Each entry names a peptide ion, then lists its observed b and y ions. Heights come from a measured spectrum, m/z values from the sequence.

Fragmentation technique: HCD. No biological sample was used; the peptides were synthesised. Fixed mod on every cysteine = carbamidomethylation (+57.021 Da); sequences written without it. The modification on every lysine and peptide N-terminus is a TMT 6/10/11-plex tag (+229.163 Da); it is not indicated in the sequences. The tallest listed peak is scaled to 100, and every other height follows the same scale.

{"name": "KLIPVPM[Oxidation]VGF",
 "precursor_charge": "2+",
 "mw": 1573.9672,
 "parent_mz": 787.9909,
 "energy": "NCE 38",
 "productMz": [166.086,223.108,322.176,469.212,505.362,553.889,566.264,587.428,627.406,700.512,813.596,910.649,1009.717],
 "h": [6,8,5,4,100,6,23,32,14,43,65,7,35],
 "ion": ["y1","y2","y3","y4","b5++","b6++","y5","b1","b7++","b2","b3","b4","b5"]}

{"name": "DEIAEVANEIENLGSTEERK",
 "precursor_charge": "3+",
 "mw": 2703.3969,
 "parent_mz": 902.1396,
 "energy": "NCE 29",
 "productMz": [376.276,474.240,587.324,631.849,787.404,874.455,886.472,959.508,1035.563,1059.547,1200.595],
 "h": [100,50,50,50,100,50,100,50,50,50,50],
 "ion": ["y1","b2","b3","y9++","b5","y13++","b6","y15++","y7","y17++","b9"]}

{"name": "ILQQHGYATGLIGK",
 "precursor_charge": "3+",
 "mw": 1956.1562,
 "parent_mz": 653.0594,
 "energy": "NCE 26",
 "productMz": [376.276,425.261,433.297,453.772,535.303,546.381,570.822,621.346,623.361,649.856,659.465,706.398,712.456,716.487,762.940,817.534,849.514,888.572,1051.635,1108.656],
 "h": [14,29,100,64,71,71,86,36,14,57,21,86,21,50,43,36,7,21,7,14],
 "ion": ["y1","b5++","y2","b6++","b7++","y3","b8++","b9++","y10++","b10++","y4","b11++","b4","y5","b12++","y6","b5","y7","y8","y9"]}

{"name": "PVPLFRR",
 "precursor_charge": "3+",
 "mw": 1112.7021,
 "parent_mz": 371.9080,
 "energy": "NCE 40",
 "productMz": [175.119,239.648,296.190,327.223,331.220,344.716,394.250,426.291,478.288,591.373,636.428,688.425,787.494],
 "h": [100,2,3,8,3,23,3,81,6,4,3,14,3],
 "ion": ["y1","y3++","y4++","b1","y2","y5++","y6++","b2","y3","y4","b4","y5","y6"]}

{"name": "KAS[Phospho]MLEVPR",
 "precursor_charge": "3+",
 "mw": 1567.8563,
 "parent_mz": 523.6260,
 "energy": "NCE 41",
 "productMz": [175.119,272.172,294.218,329.736,371.240,413.235,500.283,535.298,599.819,613.367,744.407],
 "h": [100,69,45,22,76,5,24,5,7,20,19],
 "ion": ["y1","y2","b1++","b2++","y3","b3++","y4","b5++","b6++","y5","y6"]}

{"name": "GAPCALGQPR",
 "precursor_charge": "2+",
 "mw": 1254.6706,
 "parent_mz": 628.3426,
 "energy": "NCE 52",
 "productMz": [175.119,272.172,287.192,358.229,400.230,455.282,457.252,485.250,570.336,615.312,641.373,686.349,799.433,801.404,856.455,898.456],
 "h": [41,41,85,100,2,6,9,3,6,47,7,30,5,5,3,4],
 "ion": ["y1","y2","b1","b2","y3","b3","y4","y9++","y5","b4","y6","b5","b6","y7","b7","y8"]}

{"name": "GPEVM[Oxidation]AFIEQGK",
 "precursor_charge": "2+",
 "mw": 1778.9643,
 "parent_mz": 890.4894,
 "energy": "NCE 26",
 "productMz": [287.192,376.276,384.244,433.297,513.287,561.356,612.355,690.398,747.397,759.391,803.482,830.428,950.551,977.496,1021.588,1090.580,1168.623,1219.623,1267.692,1347.682,1404.703,1493.787],
 "h": [64,53,5,65,94,100,84,88,35,28,52,32,57,38,54,35,35,50,30,17,14,20],
 "ion": ["b1","y1","b2","y2","b3","y3","b4","y4","y11++","b5","y5","b6","y6","b7","y7","b8","y8","b9","y9","b10","b11","y11"]}

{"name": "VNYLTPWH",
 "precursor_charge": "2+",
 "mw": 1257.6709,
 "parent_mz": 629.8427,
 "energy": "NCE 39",
 "productMz": [156.077,329.239,342.156,439.209,443.282,540.257,606.345,719.429,820.477,917.529,1103.609],
 "h": [100,9,8,10,15,2,30,28,31,1,3],
 "ion": ["y1","b1","y2","y3","b2","y4","b3","b4","b5","b6","b7"]}

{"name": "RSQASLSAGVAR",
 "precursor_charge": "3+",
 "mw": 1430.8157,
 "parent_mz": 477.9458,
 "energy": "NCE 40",
 "productMz": [175.119,193.639,237.155,246.156,301.185,336.703,337.203,345.224,380.219,380.719,386.271,402.246,436.761,473.283,480.277,515.796,544.307,560.315,593.841,601.362,629.359,672.399,673.399,759.431,760.431,831.468,872.515,959.547,1030.584,1046.559,1087.606],
 "h": [82,12,10,11,14,7,3,7,34,10,3,43,18,55,49,29,79,100,8,5,6,5,26,13,31,12,4,9,3,8,22],
 "ion": ["y1","b1++","b2++","y2","b3++","b4++","y7++","y3","b5++","y8++","b1","y4","b6++","y5","b7++","b8++","b9++","y6","b10++","b3","b11++","b4","y7","b5","y8","y9","b6","b7","b8","y11","b9"]}

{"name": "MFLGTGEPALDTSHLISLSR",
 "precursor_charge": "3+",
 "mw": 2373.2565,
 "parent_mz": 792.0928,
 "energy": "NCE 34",
 "productMz": [175.119,262.151,361.211,375.235,413.251,462.267,508.279,564.804,575.351,621.363,678.385,688.435,705.391,779.432,825.494,836.454,900.464,912.526,957.006,965.496,1013.574,1128.601,1133.586,1241.685,1312.722,1409.775],
 "h": [8,8,13,10,15,19,12,12,42,25,10,31,58,12,21,21,12,13,8,100,25,42,13,15,8,13],
 "ion": ["y1","y2","b1","y3","y7++","y4","b2","y10++","y5","b3","b4","y6","y13++","b5","y7","b6","b15++","y8","b16++","b7","y9","y10","b9","y11","y12","y13"]}

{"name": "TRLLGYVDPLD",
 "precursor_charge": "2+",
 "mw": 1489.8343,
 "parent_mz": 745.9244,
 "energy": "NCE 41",
 "productMz": [247.129,331.218,344.182,385.758,459.209,467.290,487.319,516.824,574.337,600.403,622.864,713.487,770.509,933.572,1032.640,1147.667],
 "h": [8,2,11,9,1,19,6,8,100,2,7,1,11,22,6,44],
 "ion": ["y2","b1","y3","b5++","y4","b6++","b2","b7++","b8++","b3","b9++","b4","b5","b6","b7","b8"]}

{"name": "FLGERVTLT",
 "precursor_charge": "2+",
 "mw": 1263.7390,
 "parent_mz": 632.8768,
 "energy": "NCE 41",
 "productMz": [120.066,233.150,334.197,377.239,416.748,466.282,490.323,516.806,547.344,573.348,589.367,676.387,718.409,775.431,832.488,888.515,1032.604],
 "h": [10,14,2,94,80,6,82,32,84,20,36,100,6,38,8,58,6],
 "ion": ["y1","y2","y3","b1","b5++","b6++","b2","b7++","b3","b8++","y5","b4","y6","y7","b5","y8","b7"]}